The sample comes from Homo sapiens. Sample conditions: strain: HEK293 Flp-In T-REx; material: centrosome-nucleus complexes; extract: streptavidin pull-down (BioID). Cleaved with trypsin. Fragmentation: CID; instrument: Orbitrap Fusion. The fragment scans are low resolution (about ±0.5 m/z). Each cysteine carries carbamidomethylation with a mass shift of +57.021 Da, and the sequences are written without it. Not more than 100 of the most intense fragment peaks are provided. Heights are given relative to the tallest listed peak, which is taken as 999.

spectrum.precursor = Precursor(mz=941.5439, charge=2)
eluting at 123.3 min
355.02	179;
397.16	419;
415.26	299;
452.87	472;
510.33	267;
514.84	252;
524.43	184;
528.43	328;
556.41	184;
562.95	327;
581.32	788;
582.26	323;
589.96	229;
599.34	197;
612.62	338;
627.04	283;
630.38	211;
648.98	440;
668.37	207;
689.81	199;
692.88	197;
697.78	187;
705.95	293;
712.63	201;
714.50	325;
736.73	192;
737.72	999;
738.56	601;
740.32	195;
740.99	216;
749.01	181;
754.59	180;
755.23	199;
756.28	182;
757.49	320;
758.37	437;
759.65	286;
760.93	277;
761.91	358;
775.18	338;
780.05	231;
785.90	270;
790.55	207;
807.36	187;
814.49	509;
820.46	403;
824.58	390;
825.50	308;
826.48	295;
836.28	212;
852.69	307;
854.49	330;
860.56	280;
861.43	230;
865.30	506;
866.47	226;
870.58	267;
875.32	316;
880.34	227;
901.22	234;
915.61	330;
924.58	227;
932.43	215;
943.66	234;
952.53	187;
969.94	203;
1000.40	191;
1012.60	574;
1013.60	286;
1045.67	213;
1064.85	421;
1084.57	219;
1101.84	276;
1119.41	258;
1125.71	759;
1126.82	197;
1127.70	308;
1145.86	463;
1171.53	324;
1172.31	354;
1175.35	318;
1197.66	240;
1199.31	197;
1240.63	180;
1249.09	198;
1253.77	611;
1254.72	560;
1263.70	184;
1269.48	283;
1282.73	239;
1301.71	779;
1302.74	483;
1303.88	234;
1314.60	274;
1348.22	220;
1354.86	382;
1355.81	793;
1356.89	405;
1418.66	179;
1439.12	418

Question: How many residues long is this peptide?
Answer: 18 residues in total.

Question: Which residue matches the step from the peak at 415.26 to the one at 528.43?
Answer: The gap comes to 113.17. The residue that fits is leucine or isoleucine (L/I), residue mass 113.08.

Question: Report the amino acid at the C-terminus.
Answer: Alanine (A)

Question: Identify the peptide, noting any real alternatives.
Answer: ALETLTGALFQRPPLIAA [almost certain, 99%]

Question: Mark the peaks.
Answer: b4 (415.26), b5-H2O (510.33), b5 (528.43), y6 (581.32), y6 iso1 (582.26), b7-H2O (668.37), b8 (757.49), b9 (870.58), prec-H2O++ (932.43), y9 (1012.60), y9 iso1 (1013.60), y10 (1125.71), y10 iso1 (1126.82), y12 (1253.77), y12 iso1 (1254.72), b12 (1301.71), b12 iso1 (1302.74), y13 (1354.86)

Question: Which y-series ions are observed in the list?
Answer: y6, y9, y10, y12 and y13.

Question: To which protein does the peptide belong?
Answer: H/ACA ribonucleoprotein complex subunit DKC1 (DKC1, O60832), residues 172 to 189.